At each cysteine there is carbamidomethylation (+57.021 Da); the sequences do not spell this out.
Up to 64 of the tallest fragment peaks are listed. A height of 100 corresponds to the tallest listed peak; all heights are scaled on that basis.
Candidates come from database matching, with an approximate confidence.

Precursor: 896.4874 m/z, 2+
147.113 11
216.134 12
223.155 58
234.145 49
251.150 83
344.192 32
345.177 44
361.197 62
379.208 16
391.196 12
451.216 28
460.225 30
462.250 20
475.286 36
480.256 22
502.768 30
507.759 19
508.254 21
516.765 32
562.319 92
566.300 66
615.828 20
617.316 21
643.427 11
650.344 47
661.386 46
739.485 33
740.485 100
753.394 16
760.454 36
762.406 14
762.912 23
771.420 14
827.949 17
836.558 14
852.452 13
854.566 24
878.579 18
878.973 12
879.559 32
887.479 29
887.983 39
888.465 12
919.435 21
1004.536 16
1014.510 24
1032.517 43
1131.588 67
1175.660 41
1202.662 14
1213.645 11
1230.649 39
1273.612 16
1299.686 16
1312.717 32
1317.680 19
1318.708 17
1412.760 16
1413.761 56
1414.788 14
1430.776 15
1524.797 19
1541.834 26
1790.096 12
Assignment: HLQTHSNTIVVSLQSK
Match confidence: 99%
Chemical formula: C77H130N24O25
Explained intensity: 79%
Cleavages seen: 13 of 15
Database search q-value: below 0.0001
From protein: Syntaxin-5 (STX5, Q13190)
Taxon: Homo sapiens
Neutral mass: 1790.960 Da
Ion assignments: 147.11 is y1, 216.13 is y2-H2O, 223.16 is a2, 234.15 is y2, 251.15 is b2, 344.19 is y3-H2O, 345.18 is y3-NH3, 361.20 is b3-H2O, 379.21 is b3, 451.22 is b8-H2O++, 460.23 is b8++, 462.25 is b4-H2O, 475.29 is y4, 480.26 is b4, 507.76 is b9-H2O++, 508.25 is b9-NH3++, 516.77 is b9++, 562.32 is y5, 566.30 is b10++, 615.83 is b11++, 617.32 is b5, 650.34 is b12-H2O++, 661.39 is y6, 760.45 is y7, 762.41 is y14-H2O++, 762.91 is y14-NH3++, 771.42 is y14++, 827.95 is y15++, 887.48 is parent-H2O++, 887.98 is parent-NH3++, 919.44 is b8, 1014.51 is b9-H2O, 1032.52 is b9, 1131.59 is b10, 1175.66 is y11, 1202.66 is a11, 1213.65 is b11-NH3, 1230.65 is b11, 1299.69 is b12-H2O, 1312.72 is y12, 1317.68 is b12, 1412.76 is b13-H2O, 1413.76 is y13, 1430.78 is b13, 1524.80 is y14-NH3, 1541.83 is y14

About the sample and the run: Sample source (organism): Homo sapiens. Sample conditions: material: retinal pigment epithelium, organelle-enriched fraction; clinical group: early AMD (Minnesota Grading System stage 2). Digestion was done with trypsin. These spectra were measured on Orbitrap Fusion Lumos.